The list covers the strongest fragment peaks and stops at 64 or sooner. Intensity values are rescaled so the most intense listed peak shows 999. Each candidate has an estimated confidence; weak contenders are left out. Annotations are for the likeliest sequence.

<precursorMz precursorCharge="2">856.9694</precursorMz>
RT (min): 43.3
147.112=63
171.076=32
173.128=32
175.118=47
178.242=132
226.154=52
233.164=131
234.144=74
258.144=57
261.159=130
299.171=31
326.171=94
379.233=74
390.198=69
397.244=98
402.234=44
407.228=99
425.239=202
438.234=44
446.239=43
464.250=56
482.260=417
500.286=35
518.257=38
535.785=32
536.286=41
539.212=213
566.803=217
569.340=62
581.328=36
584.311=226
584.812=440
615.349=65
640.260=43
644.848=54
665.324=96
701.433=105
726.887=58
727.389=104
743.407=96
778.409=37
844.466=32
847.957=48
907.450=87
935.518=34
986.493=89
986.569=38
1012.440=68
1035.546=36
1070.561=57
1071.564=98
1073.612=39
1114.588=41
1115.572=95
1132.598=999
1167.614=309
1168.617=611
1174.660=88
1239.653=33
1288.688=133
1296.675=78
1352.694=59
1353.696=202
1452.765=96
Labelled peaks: y1 +K (147.112), y3 +NE (390.198), y4 +Q (518.257), y5 +F (665.324), y6 +I (778.409), y7 +E (907.450), y8 +K (1035.546), y9 +P (1132.598), y9++ (566.803), y11 +GV (1288.688), y11++ (644.848), b3 +[Gln->pyro-Glu]-QLT (326.171), b4 +V (425.239), b5 +G (482.260), b6 +V (581.328), b9 +PKE (935.518), y2-H2O (258.144), y9-H2O (1114.588), y9-NH3 (1115.572), b4-H2O (407.228), b5-H2O (464.250), a4 (397.244), precursor-H2O++ (847.957), int. PK (226.154), int. PKEIF (615.349), int. PKEIFQ (743.407)
Shortlist:
1) [Gln->pyro-Glu]-QLTVGVPKEIFQNEK [90%]
Mods: cyclisation to pyroglutamate on the N-terminus; Molecular formula: C78H125N19O24; Monoisotopic mass: 1711.9145 Da; Error: +5.7 ppm; Intensity explained: 45%; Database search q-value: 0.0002; Species: Homo sapiens; Measured neutral mass: 1711.924 Da
Apparently also in the isolation window: LFVGGAPPEFQPSPLR, 2+, precursor 856.46. Ions: y1 (175.118), b2 (261.159), y5 (569.340), y7 (844.466), y9 (1070.561), y10 (1167.614), y13 (1352.694)

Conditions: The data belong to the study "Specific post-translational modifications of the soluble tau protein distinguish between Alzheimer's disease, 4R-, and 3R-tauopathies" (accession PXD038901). Origin (species): Homo sapiens. Sample conditions: material: post mortem brain cortex. The peptides come from proteins digested with trypsin. Acquired on Orbitrap Fusion Lumos with HCD.